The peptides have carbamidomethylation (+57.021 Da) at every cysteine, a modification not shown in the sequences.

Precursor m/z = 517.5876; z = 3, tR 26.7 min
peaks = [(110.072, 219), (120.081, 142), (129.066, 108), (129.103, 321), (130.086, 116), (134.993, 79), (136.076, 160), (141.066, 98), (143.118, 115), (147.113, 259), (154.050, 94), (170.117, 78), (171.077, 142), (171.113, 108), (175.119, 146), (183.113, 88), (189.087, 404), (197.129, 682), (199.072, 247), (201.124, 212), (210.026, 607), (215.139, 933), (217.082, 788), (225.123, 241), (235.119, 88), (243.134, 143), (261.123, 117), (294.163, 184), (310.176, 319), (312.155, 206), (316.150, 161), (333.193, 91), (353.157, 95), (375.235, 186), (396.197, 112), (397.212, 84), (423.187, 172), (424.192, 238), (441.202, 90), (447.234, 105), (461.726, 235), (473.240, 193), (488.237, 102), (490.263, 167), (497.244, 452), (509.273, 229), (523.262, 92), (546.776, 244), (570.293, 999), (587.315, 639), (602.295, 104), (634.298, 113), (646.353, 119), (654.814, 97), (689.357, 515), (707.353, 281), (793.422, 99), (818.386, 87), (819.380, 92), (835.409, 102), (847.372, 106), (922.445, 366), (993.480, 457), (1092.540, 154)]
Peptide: ELSEVASQHPYYK (firm)
Bond coverage: 10 of 12; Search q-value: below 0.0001; Source protein: Translin (FUG_LOCUS34944, A0A2H3FFC1); Protein positions: 79-91; Protein's organism: Gibberella zeae; Observed mass: 1549.741 Da
Fragment matches: 110.07 (imm. H), 129.10 (y1-H2O), 130.09 (y1-NH3), 136.08 (imm. Y), 143.12 (int(VA-CO)), 147.11 (y1), 171.11 (int(VA)), 183.11 (int(LS-H2O)), 189.09 (int(SE-CO)), 199.07 (int(SE-H2O)), 201.12 (int(LS)), 215.14 (a2), 217.08 (int(SE)), 225.12 (b2-H2O), 235.12 (int(HP)), 243.13 (b2), 261.12 (int(PY)), 310.18 (y2), 312.16 (b3-H2O), 316.15 (int(SEV)), 353.16 (int(SQH)), 424.19 (int(ASQH)), 441.20 (b4-H2O), 461.73 (y7++), 473.24 (y3), 488.24 (y8-H2O++), 497.24 (y8++), 546.78 (y9++), 570.29 (y4), 602.30 (y10-H2O++), 654.81 (y11++), 707.35 (y5), 818.39 (y6-NH3), 835.41 (y6), 922.45 (y7), 993.48 (y8), 1092.54 (y9)

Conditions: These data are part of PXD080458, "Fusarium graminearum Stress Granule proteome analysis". Source organism: Fusarium graminearum. Digestion enzyme: trypsin. Instrument of acquisition: Q Exactive.